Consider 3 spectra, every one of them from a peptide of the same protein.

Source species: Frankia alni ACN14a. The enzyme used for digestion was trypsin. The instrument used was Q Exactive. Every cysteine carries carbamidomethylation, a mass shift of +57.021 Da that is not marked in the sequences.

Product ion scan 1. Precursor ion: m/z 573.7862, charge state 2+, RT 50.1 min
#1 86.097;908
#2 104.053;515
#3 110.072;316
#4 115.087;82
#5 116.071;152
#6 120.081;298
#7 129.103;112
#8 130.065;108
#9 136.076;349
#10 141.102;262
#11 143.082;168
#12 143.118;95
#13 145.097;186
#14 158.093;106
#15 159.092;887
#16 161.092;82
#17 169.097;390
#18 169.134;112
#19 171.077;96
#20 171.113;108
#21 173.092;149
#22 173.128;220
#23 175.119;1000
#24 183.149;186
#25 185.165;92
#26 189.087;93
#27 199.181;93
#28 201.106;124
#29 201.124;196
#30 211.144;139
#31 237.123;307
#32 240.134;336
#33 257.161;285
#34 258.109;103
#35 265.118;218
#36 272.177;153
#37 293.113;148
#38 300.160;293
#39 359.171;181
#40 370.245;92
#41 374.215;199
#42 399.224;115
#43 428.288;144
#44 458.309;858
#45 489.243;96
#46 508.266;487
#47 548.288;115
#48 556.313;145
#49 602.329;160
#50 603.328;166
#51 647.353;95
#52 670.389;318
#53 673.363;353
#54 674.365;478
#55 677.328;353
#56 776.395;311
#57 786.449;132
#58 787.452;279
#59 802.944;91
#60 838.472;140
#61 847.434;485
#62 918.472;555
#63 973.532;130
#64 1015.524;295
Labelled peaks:
175.119	y1 +R
548.288	y4 +EML
677.328	y5 +E
776.395	y6 +V
847.434	y7 +A
918.472	y8 +A
1015.524	y9 +P
508.266	y9++
158.093	y1-NH3
201.106	a2
240.134	PAA internal
86.097	L/I immonium
104.053	M immonium
Candidate: MPAAVEEMLR
Conf.: 99%
Other contenders: n/a
Probable co-eluting peptide: TAWLALDAAGR/2 at m/z 572.81, with b2 173.092, b3 359.171, y4 374.215, y5 489.243, y6 602.329, y7 673.363, y8 786.449

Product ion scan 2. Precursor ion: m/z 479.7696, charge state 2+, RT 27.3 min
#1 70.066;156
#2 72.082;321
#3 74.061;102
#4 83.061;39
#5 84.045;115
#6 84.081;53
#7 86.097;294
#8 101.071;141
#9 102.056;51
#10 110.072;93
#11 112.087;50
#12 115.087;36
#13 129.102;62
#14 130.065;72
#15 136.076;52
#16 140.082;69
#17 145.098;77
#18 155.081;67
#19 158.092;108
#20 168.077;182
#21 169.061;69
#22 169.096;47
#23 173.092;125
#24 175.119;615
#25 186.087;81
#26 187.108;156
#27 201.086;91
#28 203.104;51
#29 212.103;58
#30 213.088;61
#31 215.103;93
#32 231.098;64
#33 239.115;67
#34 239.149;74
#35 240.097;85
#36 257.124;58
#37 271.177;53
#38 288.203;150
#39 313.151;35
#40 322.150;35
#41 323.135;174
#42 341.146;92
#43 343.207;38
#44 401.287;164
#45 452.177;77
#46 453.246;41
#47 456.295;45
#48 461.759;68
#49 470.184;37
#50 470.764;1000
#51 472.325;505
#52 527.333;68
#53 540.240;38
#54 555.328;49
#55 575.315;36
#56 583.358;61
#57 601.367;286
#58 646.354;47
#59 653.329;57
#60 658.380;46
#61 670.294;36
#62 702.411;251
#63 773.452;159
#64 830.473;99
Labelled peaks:
175.119	y1 +R
288.203	y2 +I
401.287	y3 +L
472.325	y4 +A
601.367	y5 +E
702.411	y6 +T
773.452	y7 +A
830.473	y8 +G
186.087	b2 +QG
257.124	b3 +A
271.177	y2-NH3
583.358	y5-H2O
168.077	b2-H2O
169.061	b2-NH3
239.115	b3-H2O
240.097	b3-NH3
341.146	b4-NH3
470.184	b5-NH3
540.240	b6-H2O
653.329	b7-H2O
101.071	a1
158.092	a2
470.764	p-H2O++
145.098	AT-CO internal
155.081	AT-H2O internal
173.092	AT internal
201.086	EA internal
203.104	TE-CO internal
213.088	TE-H2O internal
231.098	TE internal
74.061	T immonium
84.045	E-H2O immonium
86.097	L/I immonium
102.056	E immonium
112.087	R-NH3 immonium
Candidate: QGATEALIR
Conf.: 99%
Other contenders: n/a

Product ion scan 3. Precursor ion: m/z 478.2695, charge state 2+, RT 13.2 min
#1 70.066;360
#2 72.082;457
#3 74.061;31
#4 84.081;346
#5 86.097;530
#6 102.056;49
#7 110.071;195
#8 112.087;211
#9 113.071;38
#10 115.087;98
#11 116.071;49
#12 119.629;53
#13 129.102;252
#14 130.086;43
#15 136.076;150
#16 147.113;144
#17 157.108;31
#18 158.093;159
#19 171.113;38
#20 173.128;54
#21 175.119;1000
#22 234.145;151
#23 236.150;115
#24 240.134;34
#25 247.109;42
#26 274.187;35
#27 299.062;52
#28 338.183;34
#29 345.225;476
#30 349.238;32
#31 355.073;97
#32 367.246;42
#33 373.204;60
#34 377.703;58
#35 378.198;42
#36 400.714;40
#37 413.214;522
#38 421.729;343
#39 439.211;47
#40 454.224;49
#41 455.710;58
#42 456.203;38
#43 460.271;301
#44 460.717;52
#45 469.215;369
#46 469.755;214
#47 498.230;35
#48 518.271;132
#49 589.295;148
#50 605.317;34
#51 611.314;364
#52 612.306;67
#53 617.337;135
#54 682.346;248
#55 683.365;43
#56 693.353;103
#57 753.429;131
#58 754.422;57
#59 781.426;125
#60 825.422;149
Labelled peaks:
175.119	y1 +R
274.187	y2 +V
345.225	y3 +A
589.295	y5 +ED
373.204	y6++ +R
421.729	y7++ +P
367.246	b3 +IPR
611.314	b5 +ED
682.346	b6 +A
781.426	b7 +V
157.108	y1-H2O
158.093	y1-NH3
825.422	y7-NH3
413.214	y7-NH3++
349.238	b3-H2O
240.134	b4-NH3++
753.429	a7
469.755	p-NH3++
171.113	AV internal
498.230	PRED internal
70.066	P immonium
72.082	V immonium
86.097	L/I immonium
102.056	E immonium
112.087	R-NH3 immonium
Candidate: IPREDAVR
Conf.: 99%
Other contenders: n/a

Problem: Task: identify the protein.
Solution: Cytochrome P450 (FRAAL3061, Q0RLA0).

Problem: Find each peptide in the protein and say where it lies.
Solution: IPREDAVR (153-160), QGATEALIR (180-188), MPAAVEEMLR (268-277).

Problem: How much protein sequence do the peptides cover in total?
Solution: 7% of the protein: 27 of 394 residues.